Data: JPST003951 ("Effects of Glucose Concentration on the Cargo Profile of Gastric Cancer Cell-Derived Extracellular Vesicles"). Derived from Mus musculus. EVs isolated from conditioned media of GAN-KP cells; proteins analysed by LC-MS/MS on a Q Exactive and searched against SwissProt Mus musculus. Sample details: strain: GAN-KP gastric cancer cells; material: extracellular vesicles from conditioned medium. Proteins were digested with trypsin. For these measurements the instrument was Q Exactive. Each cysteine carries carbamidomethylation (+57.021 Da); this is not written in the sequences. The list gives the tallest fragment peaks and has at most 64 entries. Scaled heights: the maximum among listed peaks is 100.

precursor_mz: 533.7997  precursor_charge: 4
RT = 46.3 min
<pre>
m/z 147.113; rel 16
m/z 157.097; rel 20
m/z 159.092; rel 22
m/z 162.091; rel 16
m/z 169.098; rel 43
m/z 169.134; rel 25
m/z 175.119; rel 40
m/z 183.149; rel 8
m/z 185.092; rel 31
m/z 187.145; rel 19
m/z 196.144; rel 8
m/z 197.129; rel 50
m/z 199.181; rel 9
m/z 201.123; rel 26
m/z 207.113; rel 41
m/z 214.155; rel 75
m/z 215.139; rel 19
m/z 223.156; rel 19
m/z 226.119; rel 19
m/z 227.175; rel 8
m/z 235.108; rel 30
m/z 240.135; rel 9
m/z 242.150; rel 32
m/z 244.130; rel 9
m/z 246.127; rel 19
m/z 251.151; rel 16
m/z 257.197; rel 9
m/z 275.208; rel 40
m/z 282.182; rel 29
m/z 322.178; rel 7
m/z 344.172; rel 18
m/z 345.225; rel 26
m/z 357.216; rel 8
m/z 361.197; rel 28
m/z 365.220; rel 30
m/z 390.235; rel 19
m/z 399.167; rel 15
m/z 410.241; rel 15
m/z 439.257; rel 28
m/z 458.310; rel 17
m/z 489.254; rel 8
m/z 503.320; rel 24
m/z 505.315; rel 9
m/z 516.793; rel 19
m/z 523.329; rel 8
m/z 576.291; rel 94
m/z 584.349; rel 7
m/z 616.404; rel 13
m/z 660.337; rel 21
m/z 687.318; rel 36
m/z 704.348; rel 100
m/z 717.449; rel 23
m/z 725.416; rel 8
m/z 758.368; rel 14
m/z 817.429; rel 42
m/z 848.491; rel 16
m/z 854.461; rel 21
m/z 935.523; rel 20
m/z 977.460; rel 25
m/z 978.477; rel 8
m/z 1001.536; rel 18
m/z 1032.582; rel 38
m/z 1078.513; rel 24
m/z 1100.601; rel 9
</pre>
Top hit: FSAEKPVIEVPSMTILDKK
Certainty: 99%
PTMs: none; Elemental formula: C97H162N22O29S; Intensity explained: 26%; Bonds covered: 12 of 18
Peak annotations: 207.113 = a2, 275.208 = y2, 1032.582 = y9, 235.108 = b2, 439.257 = internal PVIE, 503.320 = y4, 717.449 = y6, 660.337 = b6, 935.523 = y8, 516.793 = y9++, 390.235 = y3, 1001.536 = b9, 147.113 = y1, 848.491 = y7, 616.404 = y5, 1100.601 = b10, 257.197 = y2-H2O, 357.216 = internal LDK